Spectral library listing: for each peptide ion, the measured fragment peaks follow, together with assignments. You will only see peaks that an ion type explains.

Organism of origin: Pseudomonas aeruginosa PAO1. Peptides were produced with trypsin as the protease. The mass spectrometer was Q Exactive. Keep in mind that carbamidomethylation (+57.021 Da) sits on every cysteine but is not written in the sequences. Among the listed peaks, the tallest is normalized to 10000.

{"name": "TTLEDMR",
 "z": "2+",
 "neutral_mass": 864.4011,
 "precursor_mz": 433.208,
 "mz": [74.0607, 84.0449, 86.0969, 158.0926, 175.1078, 175.1198, 185.0923, 203.1027, 298.1778, 306.1594, 421.1862, 550.2287, 663.3131],
 "RelativeIntensity": [3121, 1226, 8777, 695, 5410, 2126, 1701, 3289, 651, 10000, 1718, 3399, 4385],
 "annotation": ["a1", "imm E-H2O", "imm L/I", "y1-NH3", "a2", "y1", "b2-H2O", "b2", "b3-H2O", "y2", "y3", "y4", "y5"]}
Confidence in the match: 99%

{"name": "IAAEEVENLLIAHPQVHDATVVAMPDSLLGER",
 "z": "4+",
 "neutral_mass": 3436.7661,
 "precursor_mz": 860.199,
 "mz": [256.1648, 330.1287, 361.1815, 385.2061, 401.1632, 443.7338, 474.2645, 514.2483, 674.3818, 684.3499, 718.0369, 789.4108, 856.4082, 886.4605, 969.4901, 1017.5016, 1018.0190, 1067.5383, 1076.5446, 1082.5708, 1086.5358, 1088.5381, 1117.0804, 1126.0955, 1175.6237, 1178.6000, 1187.6061, 1211.1438, 1211.6545, 1286.6775, 1387.7267],
 "RelativeIntensity": [950, 465, 403, 467, 408, 1624, 458, 390, 1636, 775, 400, 850, 346, 10000, 542, 2390, 351, 375, 507, 374, 449, 3550, 441, 317, 507, 418, 2228, 595, 1187, 609, 391],
 "annotation": ["b3", "internal AEE", "y3", "b4", "internal AAEE", "y8++", "y4", "b5", "y6", "b19+++", "b20+++", "y7", "b8", "y8", "b9", "y9", "y19++", "b20-H2O++", "b20++", "b10", "y20++", "y10", "b21-H2O++", "b21++", "b22++", "y22++", "y11", "b23++", "b23++ isotope", "y12", "y13"]}
Confidence in the match: 99%

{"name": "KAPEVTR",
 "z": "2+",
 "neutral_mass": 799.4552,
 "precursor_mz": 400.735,
 "mz": [70.0657, 84.0813, 101.1079, 175.1192, 182.1289, 183.1128, 199.1082, 200.1390, 227.1029, 276.1659, 301.1687, 375.2346, 392.2228, 504.2803, 601.3319, 672.3644],
 "RelativeIntensity": [1725, 7758, 920, 1061, 955, 1379, 226, 1910, 344, 228, 10000, 1349, 843, 959, 5793, 1433],
 "annotation": ["imm P", "imm K-NH3", "a1", "y1", "b2-H2O", "b2-NH3", "internal PE-CO", "b2", "internal PE", "y2", "y5++", "y3", "precursor-NH3++", "y4", "y5", "y6"]}
Confidence in the match: 99%

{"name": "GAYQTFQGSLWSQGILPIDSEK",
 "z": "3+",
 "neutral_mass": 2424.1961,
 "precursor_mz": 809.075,
 "mz": [216.0967, 249.1230, 273.1180, 292.1289, 326.1708, 344.6777, 363.1848, 420.1886, 478.2132, 542.2454, 650.2959, 670.3391, 688.3507, 783.4247, 801.4355, 971.5385, 1035.4851, 1082.5684, 1099.5955, 1186.6287, 1372.7083],
 "RelativeIntensity": [503, 533, 676, 1783, 603, 473, 610, 595, 1326, 688, 648, 548, 10000, 494, 6138, 4609, 1006, 916, 638, 1799, 693],
 "annotation": ["internal SQ", "internal TF", "internal QGS", "b3", "internal PID", "y6++", "y3", "b4", "y4", "internal PIDSE", "b6-H2O", "y6-H2O", "y6", "y7-H2O", "y7", "y9", "b10-H2O", "y10-NH3", "y10", "y11", "y12"]}
Confidence in the match: 99%